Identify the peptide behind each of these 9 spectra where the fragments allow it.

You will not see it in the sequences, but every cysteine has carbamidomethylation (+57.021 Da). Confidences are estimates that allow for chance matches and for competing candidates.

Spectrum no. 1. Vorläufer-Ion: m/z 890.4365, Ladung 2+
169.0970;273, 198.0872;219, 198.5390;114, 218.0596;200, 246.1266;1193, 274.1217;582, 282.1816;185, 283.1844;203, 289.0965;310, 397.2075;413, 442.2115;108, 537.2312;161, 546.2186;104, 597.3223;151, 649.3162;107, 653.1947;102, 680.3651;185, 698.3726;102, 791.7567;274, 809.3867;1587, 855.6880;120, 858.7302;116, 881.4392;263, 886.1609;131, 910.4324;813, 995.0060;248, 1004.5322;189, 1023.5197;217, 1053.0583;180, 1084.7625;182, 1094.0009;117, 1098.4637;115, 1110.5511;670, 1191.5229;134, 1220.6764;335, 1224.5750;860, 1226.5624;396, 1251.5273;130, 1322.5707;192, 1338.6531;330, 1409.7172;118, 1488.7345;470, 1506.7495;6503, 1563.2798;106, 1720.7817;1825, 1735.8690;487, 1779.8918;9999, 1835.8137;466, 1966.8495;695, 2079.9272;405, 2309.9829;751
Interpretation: CIPALDSLTPANEDQK[+8.0142], 0.99
Monoisotopic mass: 1778.8600 Da
Mass error: -0.9 ppm
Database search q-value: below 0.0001
Order taken from the database: C1-I2, P3-A4, L5-D6, P10-D14, Q15-K16
Fragment annotation:
246.1266	a2
274.1217	b2
282.1816	internal-IPA
283.1844	y2
397.2075	internal-PALD
442.2115	b4
597.3223	internal-PALDSL
809.3867	y7
881.4392	prec-18^2+
910.4324	y8
1023.5197	y9
1110.5511	y10
1338.6531	y12
1488.7345	y14-18
1506.7495	y14

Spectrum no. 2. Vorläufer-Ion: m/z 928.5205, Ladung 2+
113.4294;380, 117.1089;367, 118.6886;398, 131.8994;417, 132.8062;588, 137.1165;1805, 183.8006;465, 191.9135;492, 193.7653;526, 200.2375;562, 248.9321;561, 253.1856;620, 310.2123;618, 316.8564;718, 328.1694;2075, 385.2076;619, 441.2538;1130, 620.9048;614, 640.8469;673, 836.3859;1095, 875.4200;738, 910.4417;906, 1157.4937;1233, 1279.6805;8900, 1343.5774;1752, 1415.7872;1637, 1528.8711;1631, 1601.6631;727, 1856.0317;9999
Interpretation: MPVIK[+8.0142]PDIANWELSVK[+8.0142], 0.60
Fragment annotation:
137.1165	y1-18
310.2123	internal-PVI
328.1694	b3
441.2538	b4
1279.6805	y11
1415.7872	y12
1528.8711	y13
1856.0317	prec

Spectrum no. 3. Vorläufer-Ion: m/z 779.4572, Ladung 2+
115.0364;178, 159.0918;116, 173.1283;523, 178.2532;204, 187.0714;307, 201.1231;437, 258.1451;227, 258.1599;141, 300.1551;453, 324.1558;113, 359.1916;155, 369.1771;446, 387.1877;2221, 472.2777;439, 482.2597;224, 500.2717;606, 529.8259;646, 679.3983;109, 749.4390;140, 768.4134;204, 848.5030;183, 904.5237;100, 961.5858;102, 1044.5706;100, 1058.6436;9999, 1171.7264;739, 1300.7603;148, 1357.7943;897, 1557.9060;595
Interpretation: SLGEIPIVESEIK[+8.0142]K[+8.0142], 0.99
Monoisotopic mass: 1556.8996 Da
Mass error: +0.1 ppm
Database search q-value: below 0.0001
Order taken from the database: S1-L2, E9-K14
Fragment annotation:
173.1283	a2
187.0714	internal-GE
201.1231	b2
258.1451	b3
300.1551	internal-LGE
359.1916	a4
369.1771	b4-18
387.1877	b4
472.2777	a5
482.2597	b5-18
500.2717	b5
529.8259	y9^2+
679.3983	y12^2+
749.4390	y6
848.5030	y7
961.5858	y8
1058.6436	y9
1171.7264	y10
1300.7603	y11
1357.7943	y12
1557.9060	prec

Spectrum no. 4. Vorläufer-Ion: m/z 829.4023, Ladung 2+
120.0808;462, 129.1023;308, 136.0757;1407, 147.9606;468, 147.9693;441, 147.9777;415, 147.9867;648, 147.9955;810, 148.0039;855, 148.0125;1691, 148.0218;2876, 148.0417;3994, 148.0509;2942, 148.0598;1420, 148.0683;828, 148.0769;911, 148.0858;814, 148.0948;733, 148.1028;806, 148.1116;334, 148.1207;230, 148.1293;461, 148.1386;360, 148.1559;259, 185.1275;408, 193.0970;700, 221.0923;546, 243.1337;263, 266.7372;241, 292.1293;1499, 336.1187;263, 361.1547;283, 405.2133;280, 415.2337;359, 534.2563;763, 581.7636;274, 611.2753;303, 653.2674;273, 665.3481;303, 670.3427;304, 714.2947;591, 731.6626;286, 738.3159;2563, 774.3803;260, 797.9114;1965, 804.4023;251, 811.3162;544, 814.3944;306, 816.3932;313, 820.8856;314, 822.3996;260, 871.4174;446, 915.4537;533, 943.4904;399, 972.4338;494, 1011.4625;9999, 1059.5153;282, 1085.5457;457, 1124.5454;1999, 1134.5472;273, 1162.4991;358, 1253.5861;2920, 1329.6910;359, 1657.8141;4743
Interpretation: GYAIELPEDIEENR[+10.0083], 0.99
Monoisotopic mass: 1656.7870 Da
Mass error: +1.8 ppm
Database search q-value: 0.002
Order taken from the database: G1-Y2, P7-D9, I10-N13
Fragment annotation:
136.0757	immonium Y
185.1275	y1
193.0970	a2
221.0923	b2
292.1293	b3
405.2133	b4
534.2563	b5
670.3427	y5
820.8856	prec-17^2+
1011.4625	y8
1124.5454	y9
1253.5861	y10

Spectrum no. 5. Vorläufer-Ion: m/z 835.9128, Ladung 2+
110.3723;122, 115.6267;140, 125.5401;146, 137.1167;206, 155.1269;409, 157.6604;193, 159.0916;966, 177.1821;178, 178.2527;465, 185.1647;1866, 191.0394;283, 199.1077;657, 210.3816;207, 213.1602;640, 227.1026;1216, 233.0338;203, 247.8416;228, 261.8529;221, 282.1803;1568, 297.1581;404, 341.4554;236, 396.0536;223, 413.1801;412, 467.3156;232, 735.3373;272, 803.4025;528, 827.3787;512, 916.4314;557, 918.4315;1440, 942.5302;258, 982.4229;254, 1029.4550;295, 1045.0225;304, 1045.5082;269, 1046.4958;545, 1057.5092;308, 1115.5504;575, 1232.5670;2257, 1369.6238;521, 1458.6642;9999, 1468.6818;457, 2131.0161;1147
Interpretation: IVPEWQDYDQEIK[+8.0142], 0.99
Monoisotopic mass: 1669.8079 Da
Mass error: +1.9 ppm
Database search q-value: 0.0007
Order taken from the database: I1-V2, P3-E4, Y8-I12
Fragment annotation:
137.1167	y1-18
155.1269	y1
159.0916	immonium W
185.1647	a2
199.1077	internal-PE-28
213.1602	b2
227.1026	internal-PE
413.1801	internal-PEW
803.4025	y6
918.4315	y7
1029.4550	y8-17
1046.4958	y8
1232.5670	y9
1458.6642	y11

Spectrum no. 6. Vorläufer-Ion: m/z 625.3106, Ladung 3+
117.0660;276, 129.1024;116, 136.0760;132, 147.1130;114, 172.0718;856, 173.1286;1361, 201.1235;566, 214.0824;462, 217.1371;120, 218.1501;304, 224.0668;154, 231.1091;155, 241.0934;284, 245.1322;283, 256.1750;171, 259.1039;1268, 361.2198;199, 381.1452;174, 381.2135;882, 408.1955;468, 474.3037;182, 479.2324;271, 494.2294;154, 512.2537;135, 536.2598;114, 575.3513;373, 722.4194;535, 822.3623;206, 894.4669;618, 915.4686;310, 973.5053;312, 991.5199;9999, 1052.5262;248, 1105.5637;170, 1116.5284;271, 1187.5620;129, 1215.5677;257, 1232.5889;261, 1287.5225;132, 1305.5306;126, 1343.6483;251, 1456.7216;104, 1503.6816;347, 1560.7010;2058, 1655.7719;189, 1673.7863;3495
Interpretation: TVIGCSGFHGDCLTLTK[+8.0142], 0.75
Fragment annotation:
173.1286	a2
201.1235	b2
256.1750	y2
915.4686	y8
1052.5262	y9
1343.6483	y12
1503.6816	y13
1560.7010	y14
1655.7719	y15-18
1673.7863	y15

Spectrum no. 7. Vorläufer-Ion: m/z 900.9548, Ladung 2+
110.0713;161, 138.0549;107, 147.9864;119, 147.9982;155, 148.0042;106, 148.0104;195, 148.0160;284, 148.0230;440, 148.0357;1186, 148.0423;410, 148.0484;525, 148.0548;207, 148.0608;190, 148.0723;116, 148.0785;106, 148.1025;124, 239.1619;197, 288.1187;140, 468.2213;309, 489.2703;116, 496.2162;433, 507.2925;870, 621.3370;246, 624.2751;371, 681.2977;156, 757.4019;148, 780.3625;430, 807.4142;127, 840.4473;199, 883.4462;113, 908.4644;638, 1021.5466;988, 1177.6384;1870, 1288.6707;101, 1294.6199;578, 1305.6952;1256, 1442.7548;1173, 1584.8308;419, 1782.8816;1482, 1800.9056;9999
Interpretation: SEAAHQGVITWNPPQR[+10.0083], 0.99
Monoisotopic mass: 1799.8942 Da
Mass error: +0.4 ppm
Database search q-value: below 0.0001
Order taken from the database: S1-E2, P13-R16
Fragment annotation:
110.0713	immonium H
288.1187	b3
468.2213	a5
496.2162	b5
507.2925	y4
621.3370	y5
624.2751	b6
681.2977	b7
757.4019	y13^2+
780.3625	b8
807.4142	y6
908.4644	y7
1021.5466	y8
1177.6384	y10
1288.6707	y11-17
1294.6199	b12
1305.6952	y11
1442.7548	y12
1584.8308	y14
1800.9056	prec

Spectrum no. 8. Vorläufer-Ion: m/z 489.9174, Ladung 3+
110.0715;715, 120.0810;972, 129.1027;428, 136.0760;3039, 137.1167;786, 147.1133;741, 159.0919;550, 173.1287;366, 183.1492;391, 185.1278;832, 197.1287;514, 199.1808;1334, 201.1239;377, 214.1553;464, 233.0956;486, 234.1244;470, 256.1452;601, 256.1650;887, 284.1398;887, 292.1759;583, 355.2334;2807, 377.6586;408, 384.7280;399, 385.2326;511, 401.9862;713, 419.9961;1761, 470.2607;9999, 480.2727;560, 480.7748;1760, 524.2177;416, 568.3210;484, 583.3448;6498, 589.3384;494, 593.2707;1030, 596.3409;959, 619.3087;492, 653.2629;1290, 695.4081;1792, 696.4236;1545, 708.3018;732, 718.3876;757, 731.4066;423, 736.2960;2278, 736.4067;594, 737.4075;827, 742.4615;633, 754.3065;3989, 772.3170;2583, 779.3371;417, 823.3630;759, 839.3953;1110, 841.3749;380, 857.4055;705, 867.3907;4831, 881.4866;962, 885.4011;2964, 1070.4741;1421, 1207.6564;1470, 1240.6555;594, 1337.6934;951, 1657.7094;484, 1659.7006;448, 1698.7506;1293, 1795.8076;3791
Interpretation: EMDR[+10.0083]ETLIDVAR[+10.0083], 0.99
Monoisotopic mass: 1466.7302 Da
Mass error: +0.1 ppm
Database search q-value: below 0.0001
Order taken from the database: E1-M2, D3-T6
Fragment annotation:
185.1278	y1
233.0956	a2
256.1650	y2
292.1759	y5^2+
355.2334	y3
377.6586	b6-18^2+
470.2607	y4
524.2177	b4-18
583.3448	y5
653.2629	b5-18
696.4236	y6
754.3065	b6-18
772.3170	b6
857.4055	a7
867.3907	b7-18
885.4011	b7
1207.6564	y10

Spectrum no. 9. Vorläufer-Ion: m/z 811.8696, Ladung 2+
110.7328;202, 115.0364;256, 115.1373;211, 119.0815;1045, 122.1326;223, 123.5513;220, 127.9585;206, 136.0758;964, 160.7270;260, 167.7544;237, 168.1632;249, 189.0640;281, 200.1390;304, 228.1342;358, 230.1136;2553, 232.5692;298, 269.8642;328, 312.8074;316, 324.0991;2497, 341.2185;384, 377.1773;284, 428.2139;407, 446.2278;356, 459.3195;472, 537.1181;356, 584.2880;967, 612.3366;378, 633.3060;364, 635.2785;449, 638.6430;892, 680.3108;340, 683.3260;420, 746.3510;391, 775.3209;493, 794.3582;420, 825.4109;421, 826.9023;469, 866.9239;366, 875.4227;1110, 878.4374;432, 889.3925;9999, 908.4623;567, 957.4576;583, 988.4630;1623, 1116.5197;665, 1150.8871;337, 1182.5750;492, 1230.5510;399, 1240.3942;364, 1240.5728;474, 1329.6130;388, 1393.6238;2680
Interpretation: TQYNQVPSEDFER[+10.0083], 0.85
Monoisotopic mass: 1621.7248 Da
Mass error: -0.1 ppm
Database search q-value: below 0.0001
Order taken from the database: T1-Q2, Y3-N4, P7-R13
Fragment annotation:
136.0758	immonium Y
200.1390	internal-QV-28
228.1342	internal-QV
230.1136	b2
635.2785	b5
775.3209	y6-17
889.3925	y7
988.4630	y8
1116.5197	y9
1393.6238	y11

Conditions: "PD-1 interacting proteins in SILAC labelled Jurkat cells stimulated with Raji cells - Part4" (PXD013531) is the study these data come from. Sampled organism(s): Homo sapiens. Cleaved with trypsin. Acquisition was done on Orbitrap Fusion Lumos. Peaks come from MaxQuant's processed lists, in which most multiply charged fragments are given as 1+.